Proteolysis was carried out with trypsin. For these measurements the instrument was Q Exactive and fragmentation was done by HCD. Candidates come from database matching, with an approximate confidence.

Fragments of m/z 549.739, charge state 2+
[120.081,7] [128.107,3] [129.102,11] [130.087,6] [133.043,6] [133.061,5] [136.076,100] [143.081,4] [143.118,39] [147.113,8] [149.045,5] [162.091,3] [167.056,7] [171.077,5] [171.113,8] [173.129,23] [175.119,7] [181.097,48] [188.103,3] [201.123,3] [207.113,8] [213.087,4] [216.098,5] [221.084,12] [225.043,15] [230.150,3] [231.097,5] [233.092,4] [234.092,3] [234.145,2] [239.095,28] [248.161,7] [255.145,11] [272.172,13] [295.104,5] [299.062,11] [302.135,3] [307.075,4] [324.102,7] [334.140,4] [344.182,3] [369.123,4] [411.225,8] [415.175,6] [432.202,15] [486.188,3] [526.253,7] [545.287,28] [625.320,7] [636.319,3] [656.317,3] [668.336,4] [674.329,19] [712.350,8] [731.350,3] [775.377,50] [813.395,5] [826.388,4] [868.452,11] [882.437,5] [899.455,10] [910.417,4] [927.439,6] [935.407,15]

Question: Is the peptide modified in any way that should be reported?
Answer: Yes (carbamidomethylation on C2 and carbamidomethylation on C6).

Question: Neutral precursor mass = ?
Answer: 1097.463 Da, calculated as (m/z − 1.00728) × 2.

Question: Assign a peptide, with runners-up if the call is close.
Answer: YC(cam)TELC(cam)PR [0.99]

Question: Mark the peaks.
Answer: 136.08 -> imm Y | 775.38 -> y6 | 545.29 -> y4 | 674.33 -> y5 | 432.20 -> y3 | 935.41 -> y7 | 272.17 -> y2 | 255.15 -> y2-17 | 324.10 -> b2 | 175.12 -> y1 | 133.04 -> imm C(cam) | 415.18 -> y3-17 | 344.18 -> internal TEL | 656.32 -> y5-18

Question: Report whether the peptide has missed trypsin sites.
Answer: Count: 0.

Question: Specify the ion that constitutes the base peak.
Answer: The annotation at m/z 136.076 is imm Y, which stands for the immonium ion of tyrosine.

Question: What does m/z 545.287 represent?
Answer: The ion observed at m/z 545.287 is y4. It represents the last 4 residues (LCPR), charge 1+.

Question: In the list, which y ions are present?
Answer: y1, y2, y3, y4, y5, y6 and y7.